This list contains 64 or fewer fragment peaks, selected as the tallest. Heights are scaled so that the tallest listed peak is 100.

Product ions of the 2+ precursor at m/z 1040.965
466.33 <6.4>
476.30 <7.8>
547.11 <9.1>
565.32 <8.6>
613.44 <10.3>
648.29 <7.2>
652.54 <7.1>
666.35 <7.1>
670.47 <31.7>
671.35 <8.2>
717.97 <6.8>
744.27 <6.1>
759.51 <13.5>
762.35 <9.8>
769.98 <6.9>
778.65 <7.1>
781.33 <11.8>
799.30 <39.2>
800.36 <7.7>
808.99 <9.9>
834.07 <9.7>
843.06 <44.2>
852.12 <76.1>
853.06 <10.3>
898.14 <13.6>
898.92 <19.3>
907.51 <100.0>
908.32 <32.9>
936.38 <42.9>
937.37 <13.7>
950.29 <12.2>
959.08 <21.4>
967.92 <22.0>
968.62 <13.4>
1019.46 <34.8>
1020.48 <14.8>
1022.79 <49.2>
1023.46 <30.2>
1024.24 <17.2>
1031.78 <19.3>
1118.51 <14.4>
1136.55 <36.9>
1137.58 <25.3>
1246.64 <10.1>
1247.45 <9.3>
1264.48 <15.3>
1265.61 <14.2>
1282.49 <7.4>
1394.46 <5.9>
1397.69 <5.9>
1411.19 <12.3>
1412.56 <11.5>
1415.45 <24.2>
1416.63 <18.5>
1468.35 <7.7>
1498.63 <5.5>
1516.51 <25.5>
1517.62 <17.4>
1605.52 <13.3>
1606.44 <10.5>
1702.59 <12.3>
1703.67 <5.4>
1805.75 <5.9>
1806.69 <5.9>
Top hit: SYQSVTC(+47.98)QVTHEGHTVEK - strong
Share of listed intensity explained: 55%
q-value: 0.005
Precursor neutral mass: 2079.915 Da
Residues the ladder does not order: S1-Q3, C7-Q8, V9-T10, T15-V16
Fragment ions: 466.33 b4, 476.30 y4, 547.11 b5-H2O, 565.32 b5, 613.44 y5, 648.29 b6-H2O, 666.35 b6, 670.47 y6, 671.35 y6 M+1, 781.33 y7-H2O, 799.30 y7, 843.06 y15-H2O^2, 852.12 y15^2, 936.38 y8, 937.37 y8 M+1, 967.92 b17^2, 1031.78 precursor-H2O^2, 1118.51 y10-H2O, 1136.55 y10, 1137.58 y10 M+1, 1264.48 y11 or b11-H2O, 1282.49 b11, 1394.46 b12-NH3, 1397.69 y12-H2O, 1415.45 y12, 1416.63 y12 M+1, 1468.35 b13, 1498.63 y13-H2O, 1516.51 y13, 1517.62 y13 M+1, 1605.52 b14, 1606.44 b14 M+1, 1702.59 y15, 1703.67 y15 M+1, 1805.75 b16, 1806.69 b16 M+1

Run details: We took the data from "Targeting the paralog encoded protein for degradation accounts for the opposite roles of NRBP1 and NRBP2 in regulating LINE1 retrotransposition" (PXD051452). Taxonomy: Homo sapiens. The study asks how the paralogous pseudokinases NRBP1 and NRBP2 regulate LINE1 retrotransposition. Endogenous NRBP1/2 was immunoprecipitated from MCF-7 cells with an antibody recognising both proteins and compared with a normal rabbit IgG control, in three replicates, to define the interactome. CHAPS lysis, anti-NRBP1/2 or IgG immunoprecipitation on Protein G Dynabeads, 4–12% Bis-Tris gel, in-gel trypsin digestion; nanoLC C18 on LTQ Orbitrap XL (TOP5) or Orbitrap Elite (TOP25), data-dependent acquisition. Recorded for this sample: strain: MCF-7; material: cells; extract: immunoprecipitate, in-gel trypsin digest. For digestion, trypsin was used. Fragments were measured at unit resolution, so match them within 0.5 m/z.